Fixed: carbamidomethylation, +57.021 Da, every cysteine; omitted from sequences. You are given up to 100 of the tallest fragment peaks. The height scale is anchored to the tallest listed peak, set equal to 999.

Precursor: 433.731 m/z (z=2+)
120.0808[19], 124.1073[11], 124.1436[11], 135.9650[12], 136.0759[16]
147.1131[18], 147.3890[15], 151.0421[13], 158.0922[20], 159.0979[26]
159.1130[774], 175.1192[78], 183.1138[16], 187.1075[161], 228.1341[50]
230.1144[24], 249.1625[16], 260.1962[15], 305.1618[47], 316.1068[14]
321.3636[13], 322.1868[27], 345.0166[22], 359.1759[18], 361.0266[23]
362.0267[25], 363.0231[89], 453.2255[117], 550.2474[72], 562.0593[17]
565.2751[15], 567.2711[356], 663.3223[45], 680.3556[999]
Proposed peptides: {"SVLNMFR": "high, 99%"}
PTMs: none
Formula: C38H63N11O10S
Intensity explained: 87%
Order taken from the database: S1-V2
Matched peaks:
F immonium	120.08
y(1)-NH3	158.09
a(2)	159.11
y(1)	175.12
b(2)	187.11
internal LN	228.13
y(2)-NH3	305.16
y(2)	322.19
internal LNM	359.18
y(3)	453.23
y(4)-NH3	550.25
y(4)	567.27
y(5)-NH3	663.32
y(5)	680.36

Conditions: Species listed for the study: Spodoptera frugiperda and Trichoplusia ni. Sample conditions: strain: High Five; material: cells; extract: tryptic peptides, high pH reversed-phase prefractionated; method: MaxQuant Andromeda peak list, HCD FTMS. For digestion, trypsin was used. Charge deconvolution was applied to those fragments whose charge was readable.